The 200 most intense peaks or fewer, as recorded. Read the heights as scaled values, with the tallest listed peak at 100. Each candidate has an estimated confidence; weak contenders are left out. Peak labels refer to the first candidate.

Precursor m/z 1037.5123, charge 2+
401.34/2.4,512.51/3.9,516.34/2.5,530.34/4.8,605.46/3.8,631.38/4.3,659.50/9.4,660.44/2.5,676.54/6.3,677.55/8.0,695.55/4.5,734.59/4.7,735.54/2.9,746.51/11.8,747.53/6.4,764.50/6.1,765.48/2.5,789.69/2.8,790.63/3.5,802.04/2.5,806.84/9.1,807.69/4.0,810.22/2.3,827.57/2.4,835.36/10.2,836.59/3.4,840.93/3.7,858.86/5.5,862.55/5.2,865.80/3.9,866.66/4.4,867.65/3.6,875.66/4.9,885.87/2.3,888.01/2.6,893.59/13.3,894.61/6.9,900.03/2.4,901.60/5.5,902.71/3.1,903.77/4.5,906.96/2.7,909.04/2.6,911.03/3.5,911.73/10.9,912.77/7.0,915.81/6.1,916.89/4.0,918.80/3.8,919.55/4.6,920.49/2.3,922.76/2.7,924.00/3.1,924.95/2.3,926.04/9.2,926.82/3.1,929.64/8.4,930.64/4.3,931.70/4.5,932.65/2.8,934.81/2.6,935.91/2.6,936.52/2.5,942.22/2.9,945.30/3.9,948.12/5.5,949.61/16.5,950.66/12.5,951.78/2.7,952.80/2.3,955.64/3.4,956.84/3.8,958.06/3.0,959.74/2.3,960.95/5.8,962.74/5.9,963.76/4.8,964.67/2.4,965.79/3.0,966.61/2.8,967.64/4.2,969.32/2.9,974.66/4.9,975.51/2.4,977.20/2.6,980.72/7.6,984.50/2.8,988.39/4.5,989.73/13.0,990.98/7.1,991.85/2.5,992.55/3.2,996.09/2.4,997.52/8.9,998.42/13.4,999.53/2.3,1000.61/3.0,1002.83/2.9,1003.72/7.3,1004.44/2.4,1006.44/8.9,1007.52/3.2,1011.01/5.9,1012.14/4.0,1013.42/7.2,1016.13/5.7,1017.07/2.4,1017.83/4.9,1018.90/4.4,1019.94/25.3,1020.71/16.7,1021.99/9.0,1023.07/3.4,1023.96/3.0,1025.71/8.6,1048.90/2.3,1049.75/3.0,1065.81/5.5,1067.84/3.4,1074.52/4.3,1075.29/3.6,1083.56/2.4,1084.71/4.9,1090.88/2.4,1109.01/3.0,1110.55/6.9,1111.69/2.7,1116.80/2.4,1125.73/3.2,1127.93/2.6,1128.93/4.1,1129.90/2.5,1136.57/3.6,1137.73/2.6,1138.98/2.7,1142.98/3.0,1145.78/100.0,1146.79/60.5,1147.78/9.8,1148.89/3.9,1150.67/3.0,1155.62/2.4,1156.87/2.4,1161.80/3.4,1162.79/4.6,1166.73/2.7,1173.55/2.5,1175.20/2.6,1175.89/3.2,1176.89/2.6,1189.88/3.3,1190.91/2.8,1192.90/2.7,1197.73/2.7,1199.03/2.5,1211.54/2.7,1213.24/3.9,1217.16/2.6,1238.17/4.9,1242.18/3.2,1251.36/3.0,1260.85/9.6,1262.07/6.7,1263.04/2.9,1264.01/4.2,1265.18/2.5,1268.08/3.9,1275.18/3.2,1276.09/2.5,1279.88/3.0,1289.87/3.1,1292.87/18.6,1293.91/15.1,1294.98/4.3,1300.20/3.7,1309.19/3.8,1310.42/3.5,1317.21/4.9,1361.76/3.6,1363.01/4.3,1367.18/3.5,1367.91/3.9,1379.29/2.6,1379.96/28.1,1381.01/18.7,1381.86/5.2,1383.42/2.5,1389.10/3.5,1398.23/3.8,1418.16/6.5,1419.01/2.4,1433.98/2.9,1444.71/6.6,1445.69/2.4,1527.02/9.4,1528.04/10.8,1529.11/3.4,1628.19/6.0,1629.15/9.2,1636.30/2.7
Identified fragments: y6 = 605.46 | y7 = 734.59 | y8 = 862.55 | y9 = 949.61 | y11 = 1145.78 | y12 = 1292.87 | y13 = 1379.96 | y14 = 1527.02 | b6 = 695.55 | b8 = 929.64 | b10 = 1125.73 | b6-H2O = 677.55 | b7-H2O = 764.50 | b8-H2O = 911.73 | a8 = 901.60 | b7-H2O isotope = 765.48 | b8-H2O isotope = 912.77 | b8 isotope = 930.64 | y9 isotope = 950.66 | y11 isotope = 1146.79 | y12 isotope = 1293.91 | y13 isotope = 1381.01 | y14 isotope = 1528.04
Candidates:
1. ELGFTFSFPVSQESLNSGK [0.99]
Modifications: none; Molecular formula: C94H140N22O31; Monoisotopic mass: 2073.0055 Da; Precursor mass error: +2.2 ppm; Intensity explained: 32%; Observed mass: 2073.010 Da

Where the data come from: Material from Selaginella moellendorffii was analysed. Experimental condition: run type: fraction series; material: green tissue; extract: native protein extract, size exclusion chromatography; fraction: SEC fraction 05. Cleavage enzyme: trypsin. MS instrument: Orbitrap Fusion Lumos. The fragment scans are low resolution (about ±0.5 m/z).